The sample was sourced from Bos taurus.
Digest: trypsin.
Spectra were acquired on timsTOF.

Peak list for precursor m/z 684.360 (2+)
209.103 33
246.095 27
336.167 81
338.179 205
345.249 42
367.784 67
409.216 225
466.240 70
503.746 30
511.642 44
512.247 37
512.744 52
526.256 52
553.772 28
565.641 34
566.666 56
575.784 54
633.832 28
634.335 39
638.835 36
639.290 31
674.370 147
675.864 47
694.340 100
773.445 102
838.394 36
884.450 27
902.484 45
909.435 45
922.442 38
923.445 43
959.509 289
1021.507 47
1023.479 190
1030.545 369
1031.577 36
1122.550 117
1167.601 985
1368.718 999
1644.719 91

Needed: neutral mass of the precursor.
With 1.00728 as the proton mass, (m/z − 1.00728) × 2 = 1366.705 Da.

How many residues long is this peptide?
Residues: 14.

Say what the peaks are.
345.25 is y(3)+, 674.37 is y(7)+, 773.45 is y(8)+, 902.48 is y(9)+, 959.51 is y(10)+, 1030.55 is y(11)+, 1167.60 is y(12)+, 633.83 is y(13)++, 338.18 is b(3)+, 409.22 is b(4)+, 466.24 is b(5)+, 694.34 is b(7)+, 838.39 is b(9)+, 909.44 is b(10)+, 1023.48 is b(11)+, 512.25 is b(11)++, 1122.55 is b(12)+, 575.78 is y(12)-NH3++, 209.10 is internal HA, 634.34 is y(13)++ 13C

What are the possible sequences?
TVHAGEVGSANVVK (99%)

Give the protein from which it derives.
Adenosine deaminase (ADA, P56658), residues 212 to 225.

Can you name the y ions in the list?
y3, y7, y8, y9, y10, y11, y12 and y13.

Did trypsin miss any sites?
There are none.

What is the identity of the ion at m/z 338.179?
The signal at m/z 338.179 corresponds to b(3)+, namely the first 3 residues (TVH), charge 1+.